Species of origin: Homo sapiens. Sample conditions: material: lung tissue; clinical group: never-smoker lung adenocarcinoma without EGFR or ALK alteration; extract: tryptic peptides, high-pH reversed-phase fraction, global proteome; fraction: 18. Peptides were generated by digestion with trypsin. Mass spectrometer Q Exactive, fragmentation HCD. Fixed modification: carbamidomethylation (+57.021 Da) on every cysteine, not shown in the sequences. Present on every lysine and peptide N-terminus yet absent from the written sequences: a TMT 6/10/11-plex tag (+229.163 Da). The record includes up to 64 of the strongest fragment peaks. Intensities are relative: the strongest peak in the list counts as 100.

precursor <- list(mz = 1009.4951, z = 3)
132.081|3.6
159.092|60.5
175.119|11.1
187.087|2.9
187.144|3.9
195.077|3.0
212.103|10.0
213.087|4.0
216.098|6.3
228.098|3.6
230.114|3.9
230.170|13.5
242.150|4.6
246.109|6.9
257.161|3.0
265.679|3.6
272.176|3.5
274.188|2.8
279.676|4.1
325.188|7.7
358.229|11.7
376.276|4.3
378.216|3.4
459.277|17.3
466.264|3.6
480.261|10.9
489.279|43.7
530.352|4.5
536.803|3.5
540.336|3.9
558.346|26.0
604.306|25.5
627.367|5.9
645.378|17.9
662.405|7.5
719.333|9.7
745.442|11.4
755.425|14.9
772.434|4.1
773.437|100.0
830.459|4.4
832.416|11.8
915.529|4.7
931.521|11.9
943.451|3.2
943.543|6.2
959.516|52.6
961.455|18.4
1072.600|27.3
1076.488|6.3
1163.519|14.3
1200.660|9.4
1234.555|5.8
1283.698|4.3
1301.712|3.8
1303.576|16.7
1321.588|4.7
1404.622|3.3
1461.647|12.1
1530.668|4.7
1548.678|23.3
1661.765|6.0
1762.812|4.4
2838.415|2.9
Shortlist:
1) QTVSQWLQTLSGM(+15.99)SASDELDDSQVR [0.99]
Chemical formula: C123[13C]4H205N34[15N]O48S
Calculated monoisotopic mass: 3025.4501 Da
Mass error: +4.4 ppm
Explained intensity: 87%
Source protein: Vacuolar protein sorting-associated protein 28 homolog (VPS28, Q9UK41)
Protein's organism: Homo sapiens
Stretches of unproven order: L10-M13, S22-Q23
Ions assigned: 773.437 (b5) | 159.092 (imm(W)) | 959.516 (b6) | 489.279 (y4) | 1072.600 (b7) | 558.346 (b3) | 604.306 (y5) | 1548.678 (y15-CH4SO) | 961.455 (y8) | 645.378 (b4) | 459.277 (b2) | 1303.576 (y12-H2O) | 755.425 (b5-H2O) | 1163.519 (y10) | 230.170 (intact tag) | 1461.647 (y14-CH4SO) | 931.521 (a6) | 832.416 (y7) | 358.229 (b1) | 745.442 (a5) | 175.119 (y1) | 212.103 (int(QT-H2O)) | 719.333 (y6) | 1200.660 (b8) | 246.109 (int(SAS)) | 1076.488 (y9) | 216.098 (int(SQ)) | 1661.765 (y16-CH4SO) | 627.367 (b4-H2O) | 1234.555 (y11) | 1321.588 (y12) | 242.150 (int(LQ)) | 530.352 (a3) | 1762.812 (y17-CH4SO) | 1283.698 (b9-H2O) | 230.114 (int(QT)) | 540.336 (b3-H2O) | 1301.712 (b9) | 228.098 (int(SAS-H2O)) | 1404.622 (y13-CH4SO) | 943.451 (y8-H2O) | 257.161 (y2-NH3) | 274.188 (y2)